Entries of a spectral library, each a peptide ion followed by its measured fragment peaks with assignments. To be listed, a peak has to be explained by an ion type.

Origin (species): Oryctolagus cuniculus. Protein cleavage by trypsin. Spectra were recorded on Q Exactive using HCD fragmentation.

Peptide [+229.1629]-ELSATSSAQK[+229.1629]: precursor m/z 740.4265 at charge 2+
• [230.17,1000] (cleaved tag)
• [331.22,258] (a1)
• [359.21,598] (b1)
• [376.28,212] (y1)
• [504.33,272] (y2)
• [630.37,225] (b4)
• [731.41,171] (b5)
• [749.43,217] (y5)
• [818.44,152] (b6)
• [1121.63,293] (y9)
Est. probability: 0.99

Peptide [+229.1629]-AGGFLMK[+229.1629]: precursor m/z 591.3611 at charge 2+
• [120.08,49] (immonium F)
• [230.17,1000] (cleaved tag)
• [262.12,47] (int(GGF))
• [273.21,224] (a1)
• [301.21,142] (b1)
• [330.23,36] (a2)
• [358.23,102] (b2)
• [376.28,283] (y1)
• [415.25,102] (b3)
• [507.31,220] (y2)
• [534.32,148] (a4)
• [562.32,264] (b4)
• [620.40,119] (y3)
• [647.41,61] (a5)
• [675.40,170] (b5)
• [778.45,40] (a6)
• [806.44,82] (b6)
• [881.51,94] (y6)
Est. probability: 0.99

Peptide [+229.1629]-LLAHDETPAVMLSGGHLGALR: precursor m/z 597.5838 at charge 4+
• [104.05,144] (immonium M)
• [110.07,1000] (immonium H)
• [141.10,154] (int(PA-CO))
• [169.10,335] (int(PA))
• [175.12,103] (y1)
• [230.17,160] (cleaved tag)
• [252.11,74] (int(GGH))
• [268.17,138] (int(PAV))
• [315.26,51] (a1)
• [332.72,169] (b4²⁺)
• [339.14,68] (int(SGGH))
• [343.25,47] (b1)
• [390.23,315] (b5²⁺)
• [416.26,195] (y4)
• [454.75,105] (b6²⁺)
• [456.34,184] (b2)
• [496.27,251] (b7-H2O²⁺)
• [505.28,129] (b7²⁺)
• [527.38,368] (b3)
• [529.35,160] (y5)
• [589.32,176] (b9²⁺)
• [780.45,147] (y8)
• [867.48,225] (y9)
• [980.56,117] (y10)
• [1111.60,104] (y11)
Est. probability: 0.99

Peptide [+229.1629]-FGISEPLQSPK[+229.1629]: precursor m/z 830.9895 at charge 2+
• [230.17,888] (cleaved tag)
• [377.24,223] (b1)
• [434.26,357] (b2)
• [473.33,1000] (y2)
• [519.35,199] (a3)
• [547.34,381] (b3)
• [560.36,469] (y3)
• [634.38,210] (b4)
• [763.41,328] (b5)
• [898.55,511] (y6)
Est. probability: 0.99

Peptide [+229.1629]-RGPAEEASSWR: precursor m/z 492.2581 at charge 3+
• [102.06,643] (immonium E)
• [112.09,146] (immonium R-NH3)
• [158.09,188] (y1-NH3)
• [159.09,1000] (immonium W)
• [175.12,656] (y1)
• [193.64,111] (b1²⁺)
• [230.17,97] (cleaved tag)
• [262.16,87] (b3-NH3²⁺)
• [344.17,179] (y2-NH3)
• [370.72,188] (b5²⁺)
• [426.27,564] (b2-NH3)
• [435.24,269] (b6²⁺)
• [448.23,151] (y3)
• [470.76,154] (b7²⁺)
• [505.27,121] (b8-H2O²⁺)
• [514.27,218] (b8²⁺)
• [535.26,288] (y4)
• [548.78,114] (b9-H2O²⁺)
• [594.36,250] (b4-NH3)
• [606.30,328] (y5)
• [723.40,117] (b5-NH3)
• [735.34,238] (y6)
• [864.38,94] (y7)
Est. probability: 0.99